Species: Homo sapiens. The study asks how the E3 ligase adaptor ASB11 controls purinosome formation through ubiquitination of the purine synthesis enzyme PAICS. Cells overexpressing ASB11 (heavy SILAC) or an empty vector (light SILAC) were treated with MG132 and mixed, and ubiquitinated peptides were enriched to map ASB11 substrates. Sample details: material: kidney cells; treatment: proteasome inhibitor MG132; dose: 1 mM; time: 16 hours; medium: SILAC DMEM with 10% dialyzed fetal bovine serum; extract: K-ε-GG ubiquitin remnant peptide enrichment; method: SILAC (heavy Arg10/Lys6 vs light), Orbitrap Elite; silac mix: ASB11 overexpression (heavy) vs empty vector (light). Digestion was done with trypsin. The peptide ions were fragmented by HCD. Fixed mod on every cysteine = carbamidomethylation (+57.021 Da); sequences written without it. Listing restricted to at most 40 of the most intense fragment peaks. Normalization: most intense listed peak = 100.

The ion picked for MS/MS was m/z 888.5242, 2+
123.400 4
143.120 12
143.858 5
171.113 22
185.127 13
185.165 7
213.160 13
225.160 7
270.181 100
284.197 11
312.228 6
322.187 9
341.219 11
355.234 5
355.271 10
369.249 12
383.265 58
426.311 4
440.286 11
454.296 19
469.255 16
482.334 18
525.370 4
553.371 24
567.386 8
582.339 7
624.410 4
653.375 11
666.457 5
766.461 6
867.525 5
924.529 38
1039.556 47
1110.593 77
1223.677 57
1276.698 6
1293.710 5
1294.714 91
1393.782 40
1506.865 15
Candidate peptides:
1. GIVLVALADGTLAIFHR[Label:13C(6)15N(4)]	0.99
PTMs: a heavy SILAC label on R17; Molecular formula: C76[13C]6H136N18[15N]4O21; Monoisotopic mass: 1775.0333 Da; Error: +0.3 ppm; Share of listed intensity explained: 89%; Bond coverage: 14 of 16; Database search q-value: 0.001
Annotation: 143.120 is a2, 171.113 is b2, 185.127 is y1, 185.165 is internal IV-CO, 213.160 is internal IV, 270.181 is b3, 284.197 is internal LVA, 312.228 is internal VLV, 322.187 is y2, 355.234 is internal VALA, 355.271 is a4, 383.265 is b4, 469.255 is y3, 482.334 is b5, 525.370 is a6, 553.371 is b6, 582.339 is y4, 653.375 is y5, 666.457 is b7, 766.461 is y6, 924.529 is y8, 1039.556 is y9, 1110.593 is y10, 1223.677 is y11, 1276.698 is y12-H2O, 1294.714 is y12, 1393.782 is y13, 1506.865 is y14